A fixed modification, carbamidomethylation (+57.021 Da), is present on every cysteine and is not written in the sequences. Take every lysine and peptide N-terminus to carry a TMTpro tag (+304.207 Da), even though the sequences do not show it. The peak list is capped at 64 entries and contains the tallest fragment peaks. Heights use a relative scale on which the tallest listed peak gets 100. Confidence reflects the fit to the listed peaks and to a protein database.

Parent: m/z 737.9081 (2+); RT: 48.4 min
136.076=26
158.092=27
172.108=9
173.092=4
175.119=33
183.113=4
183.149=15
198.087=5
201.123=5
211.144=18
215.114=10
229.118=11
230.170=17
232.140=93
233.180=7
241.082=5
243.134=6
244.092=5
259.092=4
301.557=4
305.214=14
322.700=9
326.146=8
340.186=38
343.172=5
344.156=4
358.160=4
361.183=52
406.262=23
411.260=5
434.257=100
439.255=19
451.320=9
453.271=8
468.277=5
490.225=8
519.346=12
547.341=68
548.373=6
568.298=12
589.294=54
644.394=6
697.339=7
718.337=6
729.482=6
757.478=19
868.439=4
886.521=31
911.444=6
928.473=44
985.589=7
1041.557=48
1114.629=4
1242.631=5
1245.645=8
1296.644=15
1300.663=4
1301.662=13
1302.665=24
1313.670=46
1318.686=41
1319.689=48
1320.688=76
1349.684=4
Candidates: {"ELPLEVEEGR": "high, 99%"}
Mods: only the fixed ones; Mass error: +1.1 ppm; Explained intensity: 67%; Backbone bonds with an ion: 9 of 9; Organism: Rattus norvegicus; Neutral mass: 1473.802 Da; Residues the ladder does not order: none
Identified fragments: 158.092 [y1-NH3] | 175.119 [y1] | 183.149 [int LP-CO] | 201.123 [int EV-CO] | 211.144 [int LP] | 215.114 [y2-NH3] | 229.118 [int EV] | 232.140 [y2] | 241.082 [int EE-H2O] | 243.134 [int LE] | 259.092 [int EE] | 305.214 [cleaved tag] | 340.186 [int PLE] | 343.172 [y3-H2O] | 344.156 [y3-NH3] | 358.160 [int EVE] | 361.183 [y3] | 406.262 [a1] | 434.257 [b1] | 439.255 [int PLEV] | 453.271 [int LPLE] | 490.225 [y4] | 519.346 [a2] | 547.341 [b2] | 568.298 [int PLEVE] | 589.294 [y5] | 644.394 [b3] | 697.339 [int PLEVEE] | 718.337 [y6] | 729.482 [a4] | 757.478 [b4] | 886.521 [b5] | 911.444 [y8-NH3] | 928.473 [y8] | 985.589 [b6] | 1041.557 [y9] | 1114.629 [b7]

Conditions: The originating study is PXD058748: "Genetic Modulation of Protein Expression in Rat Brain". Taxonomy: Rattus norvegicus. Experimental condition: material: whole brain. The proteins had been digested by trypsin. Peptides were fragmented with HCD and the spectra were recorded on Orbitrap Fusion.